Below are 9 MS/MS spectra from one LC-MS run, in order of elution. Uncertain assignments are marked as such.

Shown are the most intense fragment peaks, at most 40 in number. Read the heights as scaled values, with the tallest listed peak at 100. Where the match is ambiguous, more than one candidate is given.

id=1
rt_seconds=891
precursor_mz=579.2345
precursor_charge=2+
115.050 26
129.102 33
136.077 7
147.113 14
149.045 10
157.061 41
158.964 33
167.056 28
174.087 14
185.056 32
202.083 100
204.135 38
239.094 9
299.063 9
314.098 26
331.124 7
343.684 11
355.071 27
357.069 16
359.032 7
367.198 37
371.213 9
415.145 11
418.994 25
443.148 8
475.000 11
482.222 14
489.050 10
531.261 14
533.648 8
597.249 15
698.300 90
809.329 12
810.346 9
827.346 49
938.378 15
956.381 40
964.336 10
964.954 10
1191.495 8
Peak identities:
ion	m/z
y1	147.113
y2	204.135
y3	367.198
y4	482.222
y5	597.249
y6	698.300
y7	827.346
y8	956.381
b2	202.083
b3	331.124
y1-H2O	129.102
y7-H2O	809.329
y8-H2O	938.378
b2-NH3	185.056
b3-NH3	314.098
b4-NH3	443.148
a2	174.087
immonium Y	136.077
Top hit: SNEETDDYGK (firm, 99%)

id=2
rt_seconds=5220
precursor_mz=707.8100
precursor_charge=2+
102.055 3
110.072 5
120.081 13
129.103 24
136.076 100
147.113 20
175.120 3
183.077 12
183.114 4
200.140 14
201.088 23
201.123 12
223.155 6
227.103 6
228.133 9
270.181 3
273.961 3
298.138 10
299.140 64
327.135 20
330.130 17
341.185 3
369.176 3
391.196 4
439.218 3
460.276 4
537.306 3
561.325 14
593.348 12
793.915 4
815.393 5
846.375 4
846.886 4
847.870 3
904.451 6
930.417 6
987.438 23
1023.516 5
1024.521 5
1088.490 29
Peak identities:
ion	m/z
y1	147.113
y4	537.306
y6	815.393
y7	930.417
y8	987.438
y9	1088.490
b2	327.135
y1-H2O	129.103
a2	299.140
internal-QYV	391.196
immonium Y	136.076
Top hit: YYTGN[Deamidated]YDQYVK (firm, 99%)

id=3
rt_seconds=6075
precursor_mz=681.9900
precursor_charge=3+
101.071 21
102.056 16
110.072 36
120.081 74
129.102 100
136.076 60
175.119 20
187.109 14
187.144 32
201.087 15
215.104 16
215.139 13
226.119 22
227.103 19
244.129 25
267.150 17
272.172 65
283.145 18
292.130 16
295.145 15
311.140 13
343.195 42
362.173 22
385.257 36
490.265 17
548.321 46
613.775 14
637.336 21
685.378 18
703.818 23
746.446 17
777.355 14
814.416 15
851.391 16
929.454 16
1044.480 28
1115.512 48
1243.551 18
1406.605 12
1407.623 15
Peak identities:
ion	m/z
y1	175.119
y2	272.172
y3	385.257
y4	548.321
y5	685.378
y6	814.416
y7	929.454
y8	1044.480
y9	1115.512
y10	1243.551
y11(2+)	703.818
y12(2+)	777.355
b2	244.129
b3	343.195
b4	490.265
b5	637.336
y10-NH3(2+)	613.775
b2-H2O	226.119
b2-NH3	227.103
internal-DV-CO	187.109
internal-DV	215.104
internal-FF-CO	267.150
internal-FY-CO	283.145
internal-YQ	292.130
internal-FF	295.145
internal-FY	311.140
internal-DVF	362.173
immonium Q	101.071
immonium E	102.056
immonium H	110.072
immonium F	120.081
immonium Y	136.076
Top hit: KDVFFYQADDEHYIPR selected as M+1 (fair, 80%) or KDVFFYQ[Deamidated]ADDEHYIPR (speculative, 10%)
The 1 Da shift has two readings: isotope or deamidation.

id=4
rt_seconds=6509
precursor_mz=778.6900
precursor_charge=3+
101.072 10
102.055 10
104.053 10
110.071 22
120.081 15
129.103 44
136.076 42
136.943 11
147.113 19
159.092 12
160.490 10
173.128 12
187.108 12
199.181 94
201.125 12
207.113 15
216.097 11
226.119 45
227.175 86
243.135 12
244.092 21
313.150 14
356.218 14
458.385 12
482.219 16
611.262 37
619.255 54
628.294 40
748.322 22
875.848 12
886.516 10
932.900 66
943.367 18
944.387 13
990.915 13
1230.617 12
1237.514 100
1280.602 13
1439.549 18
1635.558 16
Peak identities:
ion	m/z
y3	482.219
y4	611.262
y5	748.322
y9	1237.514
y9(2+)	619.255
y15(2+)	932.900
b2	227.175
b3	356.218
a2	199.181
internal-SL-CO	173.128
internal-SL	201.125
internal-QS	216.097
internal-PQ	226.119
internal-LE	243.135
internal-EN	244.092
internal-PQS	313.150
internal-PQSLSD	628.294
immonium Q	101.072
immonium E	102.055
immonium H	110.071
immonium F	120.081
immonium Y	136.076
Top hit: ILENPQSLSDPNN[Deamidated]YHEFC[Carbamidomethyl]R (tentative, 50%) or ILENPQSLSDPN[Deamidated]NYHEFC[Carbamidomethyl]R (tentative, 40%)
Positional isomers that this scan does not fully resolve.

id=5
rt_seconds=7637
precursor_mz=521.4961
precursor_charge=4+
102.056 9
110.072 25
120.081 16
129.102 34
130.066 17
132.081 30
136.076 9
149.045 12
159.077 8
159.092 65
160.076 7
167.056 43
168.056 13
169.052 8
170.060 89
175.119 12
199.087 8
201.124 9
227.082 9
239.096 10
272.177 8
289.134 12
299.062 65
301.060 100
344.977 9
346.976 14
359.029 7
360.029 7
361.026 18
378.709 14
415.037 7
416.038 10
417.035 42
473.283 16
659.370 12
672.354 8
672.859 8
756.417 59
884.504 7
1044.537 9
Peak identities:
ion	m/z
y1	175.119
y4	473.283
y5	659.370
y6	756.417
y6(2+)	378.709
y7	884.504
y8	1044.537
y10(2+)	672.354
immonium E	102.056
immonium H	110.072
immonium W	159.092
y10(2+) M+1	672.859
Top hit: WGEDN[Deamidated]HWIC[Carbamidomethyl]KPWNLAR (good, 90%)

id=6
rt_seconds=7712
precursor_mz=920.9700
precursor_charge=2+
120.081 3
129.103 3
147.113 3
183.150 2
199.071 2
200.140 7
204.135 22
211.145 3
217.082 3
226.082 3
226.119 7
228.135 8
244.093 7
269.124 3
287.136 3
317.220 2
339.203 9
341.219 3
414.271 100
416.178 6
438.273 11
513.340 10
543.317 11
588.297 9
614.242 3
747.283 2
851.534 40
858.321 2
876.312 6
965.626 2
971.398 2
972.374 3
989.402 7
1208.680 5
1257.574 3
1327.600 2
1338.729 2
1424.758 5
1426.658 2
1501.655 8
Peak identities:
ion	m/z
y1	147.113
y2	204.135
y3	317.220
y4	414.271
y5	513.340
y8	851.534
y11	1208.680
y13	1424.758
b3	287.136
b4	416.178
b7	747.283
b8	876.312
b9	989.402
b12	1327.600
b13	1426.658
y1-H2O	129.103
b3-H2O	269.124
b6-H2O	614.242
b8-H2O	858.321
b9-H2O	971.398
b9-NH3	972.374
internal-IP-CO	183.150
internal-ES-H2O	199.071
internal-IP	211.145
internal-ES	217.082
internal-NE-H2O	226.082
internal-PQ	226.119
internal-NE	244.093
internal-IPQ	339.203
internal-QLV	341.219
internal-PQLV	438.273
Top hit: ATNESEDEIPQLVPIGK selected as M+1 (good, 90%)

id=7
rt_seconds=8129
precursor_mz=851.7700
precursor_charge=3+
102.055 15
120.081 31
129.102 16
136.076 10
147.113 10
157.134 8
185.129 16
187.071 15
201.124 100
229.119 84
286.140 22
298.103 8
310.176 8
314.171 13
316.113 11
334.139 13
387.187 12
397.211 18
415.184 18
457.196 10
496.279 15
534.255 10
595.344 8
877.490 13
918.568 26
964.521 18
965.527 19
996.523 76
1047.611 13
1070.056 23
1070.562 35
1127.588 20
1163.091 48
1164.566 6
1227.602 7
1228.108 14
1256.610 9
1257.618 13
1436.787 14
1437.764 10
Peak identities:
ion	m/z
y1	147.113
y2	310.176
y3	397.211
y4	496.279
y5	595.344
y8	918.568
y9	1047.611
y12	1436.787
y17(2+)	996.523
y18(2+)	1070.056
y20(2+)	1163.091
y21(2+)	1227.602
b2	229.119
b3	286.140
b4	415.184
y1-H2O	129.102
a2	201.124
a4	387.187
internal-EG	187.071
internal-EGE-H2O	298.103
internal-EGE	316.113
internal-GEF	334.139
internal-PTEE	457.196
immonium E	102.055
immonium F	120.081
immonium Y	136.076
y18(2+) M+1	1070.562
y21(2+) M+1	1228.108
Top hit: VEGEFPTEEVTC[Carbamidomethyl]KEPILVVSYK (firm, 99%)

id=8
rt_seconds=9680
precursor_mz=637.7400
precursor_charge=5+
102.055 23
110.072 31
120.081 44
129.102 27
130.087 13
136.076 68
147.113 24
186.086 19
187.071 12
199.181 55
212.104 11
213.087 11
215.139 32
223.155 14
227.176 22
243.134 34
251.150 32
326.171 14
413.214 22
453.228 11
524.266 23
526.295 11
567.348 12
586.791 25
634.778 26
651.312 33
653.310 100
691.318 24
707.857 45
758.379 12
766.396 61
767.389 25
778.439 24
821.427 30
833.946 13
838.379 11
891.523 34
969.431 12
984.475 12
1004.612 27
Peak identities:
ion	m/z
y1	147.113
y3	413.214
y4	526.295
y7	821.427
y10(2+)	586.791
y11(2+)	651.312
y12(2+)	707.857
b2	251.150
b4	453.228
b5	524.266
b6	653.310
b7	766.396
y1-H2O	129.102
y1-NH3	130.087
a2	223.155
internal-IL-CO	199.181
internal-PN[Deamidated]	213.087
internal-EI-CO	215.139
internal-IL	227.176
internal-EI	243.134
internal-IPN[Deamidated]	326.171
immonium E	102.055
immonium H	110.072
immonium Y	136.076
Top hit: HLMAAEIPN[Deamidated]IKPDILIIESTYGTHIHEK (good, 85%)

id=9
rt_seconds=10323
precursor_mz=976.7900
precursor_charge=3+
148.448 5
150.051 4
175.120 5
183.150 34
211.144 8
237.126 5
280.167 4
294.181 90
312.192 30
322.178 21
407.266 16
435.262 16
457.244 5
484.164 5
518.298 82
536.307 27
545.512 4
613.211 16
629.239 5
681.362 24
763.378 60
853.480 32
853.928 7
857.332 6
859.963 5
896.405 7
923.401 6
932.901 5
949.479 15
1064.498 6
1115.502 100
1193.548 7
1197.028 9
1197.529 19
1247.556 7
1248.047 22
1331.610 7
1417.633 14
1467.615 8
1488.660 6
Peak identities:
ion	m/z
y1	175.120
y7	763.378
y9	949.479
y10	1064.498
y11	1193.548
y13	1417.633
y14	1488.660
y17(2+)	923.401
y21(2+)	1115.502
y22(2+)	1197.028
y23(2+)	1247.556
b3	322.178
b4	435.262
b5	536.307
b5-H2O	518.298
b6-H2O	681.362
a3	294.181
a4	407.266
internal-LP-CO	183.150
internal-LP	211.144
internal-PIT	312.192
internal-PSAEED	629.239
y22(2+) M+1	1197.529
Top hit: [Gln->pyro-Glu]-QLPITYPSAEEDLASHEDSVPSAMTTR (good, 90%)

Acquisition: The sample under study is from Homo sapiens. Recorded for this sample: strain: MCF7; material: cell line. The sample was digested using trypsin. Method used for fragmentation: HCD.